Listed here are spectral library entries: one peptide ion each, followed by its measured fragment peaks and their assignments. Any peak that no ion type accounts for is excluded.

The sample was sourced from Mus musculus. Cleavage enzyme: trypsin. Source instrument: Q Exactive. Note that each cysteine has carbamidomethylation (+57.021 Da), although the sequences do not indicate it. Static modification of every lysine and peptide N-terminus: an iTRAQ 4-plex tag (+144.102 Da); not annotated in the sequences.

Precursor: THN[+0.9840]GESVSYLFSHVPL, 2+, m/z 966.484
110.071 [100](imm H) 470.218 [52](b8-H2O++) 939.429 [32](b8-H2O) 498.243 [31](b3) 136.076 [25](imm Y)
551.750 [24](b9-H2O++) 229.154 [23](y2) 479.223 [19](b8++) 1120.503 [16](b9) 120.081 [15](imm F)
1102.492 [15](b9-H2O) 753.328 [15](b6-H2O) 383.216 [14](b2) 225.098 [14](int(SH)) 1233.586 [13](b10)
197.103 [13](int(SH-CO)) 957.438 [12](b8) 684.306 [12](b5) 1449.681 [10](b12-H2O) 209.140 [10](int(HV-CO))
870.407 [10](b7) 560.755 [8](b9++) 246.157 [8](b1) 237.134 [7](int(HV)) 1092.511 [7](a9)
324.166 [6](int(SHV)) 218.161 [6](a1) 842.409 [6](a7) 372.168 [5](int(FSH)) 145.108 [5](cleaved tag)
771.337 [5](b6) 1205.596 [5](a10) 207.088 [5](int(SH-H2O)) 1380.661 [4](b11) 617.299 [4](b10++)
355.221 [4](a2) 354.155 [4](int(FSH-H2O)) 223.108 [3](int(SY-CO)) 251.102 [3](int(SY)) 253.093 [3](int(HN[+0.9840]))
235.107 [3](int(FS)) 666.295 [2](b5-H2O)
P(correct): 99%